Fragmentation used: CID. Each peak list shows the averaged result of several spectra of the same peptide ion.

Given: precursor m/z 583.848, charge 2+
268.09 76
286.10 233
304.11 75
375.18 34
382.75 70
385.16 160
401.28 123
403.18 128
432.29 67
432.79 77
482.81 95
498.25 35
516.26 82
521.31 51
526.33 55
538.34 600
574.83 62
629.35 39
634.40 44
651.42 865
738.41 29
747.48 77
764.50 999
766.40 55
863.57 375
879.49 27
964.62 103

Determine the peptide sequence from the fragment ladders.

Since the precursor at m/z 583.848 has charge 2+, its neutral mass is 1165.681 Da.

y ions: C-terminus first, starting mass water plus a proton (19.018):
y 401.28: +382.26 = unidentified residues
y 538.34: +137.06 = H
y 651.42: +113.08 = L/I
y 764.50: +113.08 = L/I
y 863.57: +99.07 = V
y 964.62: +101.05 = T
The last y ion falls 202.07 short of MH+, which corresponds to a gap, perhaps A + M, or C + V, or D + S

Reading from the N-terminal end, the b series starts at a proton (1.007):
b 304.11: +303.10 = unidentified residues
b 403.18: +99.07 = V
b 516.26: +113.08 = L/I
b 629.35: +113.09 = L/I
b 766.40: +137.05 = H
b 879.49: +113.09 = L/I
From the final b ion to the full peptide (MH+, water subtracted): 269.19 = a gap, perhaps L/I + R

Sequence with mass gaps: {202.07}TVLLHL{269.19}. Leu and Ile weigh the same, so both are written L.

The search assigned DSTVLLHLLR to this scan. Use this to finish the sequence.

202.07: DS, 202.059 by calculation
269.19: LR, 269.185 by calculation
Total: 1165.682 Da calculated, 1165.681 Da from the precursor.

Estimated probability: 99%
Peak annotations:
764.50 → y6
651.42 → y5
538.34 → y4
863.57 → y7
286.10 → b3-H2O
385.16 → b4-H2O
403.18 → b4
401.28 → y3
964.62 → y8
482.81 → y8 2+
516.26 → b5
747.48 → y6-NH3
304.11 → b3
382.75 → y6 2+
432.29 → y7 2+
574.83 → p-H2O 2+
526.33 → y9 2+
766.40 → b7
521.31 → y4-NH3
634.40 → y5-NH3
629.35 → b6
498.25 → b5-H2O
375.18 → a4
738.41 → a7
879.49 → b8